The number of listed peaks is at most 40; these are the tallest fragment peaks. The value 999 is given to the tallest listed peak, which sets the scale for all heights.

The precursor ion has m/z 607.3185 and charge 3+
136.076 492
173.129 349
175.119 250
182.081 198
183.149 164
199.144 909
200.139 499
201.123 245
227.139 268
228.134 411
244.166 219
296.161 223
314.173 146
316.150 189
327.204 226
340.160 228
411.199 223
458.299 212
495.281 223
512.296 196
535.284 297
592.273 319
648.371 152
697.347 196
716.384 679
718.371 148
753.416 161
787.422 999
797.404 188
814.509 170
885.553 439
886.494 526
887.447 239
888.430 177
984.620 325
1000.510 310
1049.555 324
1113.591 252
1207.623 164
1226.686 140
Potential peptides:
#1 [Acetyl]-ALSIDAGTYVAGFSHLR	80%
Measured neutral mass: 1818.934 Da
Peak labels: immonium Y at 136.08 | internal LS-CO at 173.13 | y(1) at 175.12 | a(2) at 199.14 | internal LS at 201.12 | b(2) at 227.14 | internal VAG at 228.13 | b(3)-H2O at 296.16 | b(3) at 314.17 | internal SID at 316.15 | y(4) at 512.30 | y(13)²⁺ at 697.35 | y(6) at 716.38 | y(7) at 787.42 | y(15)²⁺ at 797.40 | y(8) at 886.49 | y(9) at 1049.56 | y(11) at 1207.62

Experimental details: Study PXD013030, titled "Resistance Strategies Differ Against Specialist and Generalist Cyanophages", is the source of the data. Conditions of this sample: organism: Synechococcus; treatment: cyanophage infection. Protease for the digest: trypsin. Acquisition details: instrument Q Exactive, fragmentation HCD.